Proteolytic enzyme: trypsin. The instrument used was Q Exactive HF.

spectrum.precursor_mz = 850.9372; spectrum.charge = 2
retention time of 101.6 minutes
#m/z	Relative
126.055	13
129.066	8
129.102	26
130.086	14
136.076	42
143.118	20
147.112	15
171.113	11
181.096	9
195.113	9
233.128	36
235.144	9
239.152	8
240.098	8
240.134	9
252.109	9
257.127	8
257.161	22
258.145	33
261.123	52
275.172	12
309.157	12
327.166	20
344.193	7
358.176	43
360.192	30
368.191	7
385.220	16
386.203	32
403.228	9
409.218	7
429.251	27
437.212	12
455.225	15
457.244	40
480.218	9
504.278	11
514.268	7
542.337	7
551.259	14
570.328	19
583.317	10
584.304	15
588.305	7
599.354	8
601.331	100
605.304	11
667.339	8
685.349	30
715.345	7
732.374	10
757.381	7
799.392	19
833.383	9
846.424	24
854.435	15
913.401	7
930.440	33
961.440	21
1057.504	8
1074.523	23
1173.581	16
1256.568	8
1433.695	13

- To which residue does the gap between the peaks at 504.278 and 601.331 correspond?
  A gap of 97.053 fits proline (P), residue mass 97.053.

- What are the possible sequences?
  GLPPYVLDNMPTQQK
P(correct): 99%

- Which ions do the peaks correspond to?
  y5: 601.331
int(PY): 261.123
int(PPY): 358.176
imm Y: 136.076
int(PPYV): 457.244
int(PY-28): 233.128
y2-17: 258.145
y3-17: 386.203
int(PYV): 360.192
y1-18: 129.102
y7: 846.424
y9: 1074.523
y2-18: 257.161
y8: 961.440
a2: 143.118
int(PTQ): 327.166
int(PPYVL): 570.328
y3-18: 385.220
y10: 1173.581
y1: 147.112
int(PTQQ): 455.225
y5-17: 584.304
y1-17: 130.086
y12: 1433.695
y2: 275.172
int(PTQ-18): 309.157
y4: 504.278
b2: 171.113
y5-18: 583.317
y6: 732.374
y3: 403.228
int(PP): 195.113
y9-17: 1057.504
int(PYVLD): 588.305
y6-17: 715.345

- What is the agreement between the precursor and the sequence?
  The theoretical value, m/z 850.9374, yields a relative error of -0.3 ppm.

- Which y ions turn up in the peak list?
  y1, y2, y3, y4, y5, y6, y7, y8, y9, y10 and y12.

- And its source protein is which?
  tRNA (cytidine(34)-2'-O)-methyltransferase (trmL, B4F143, Proteus mirabilis), residues 115 to 129.

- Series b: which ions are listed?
  b2.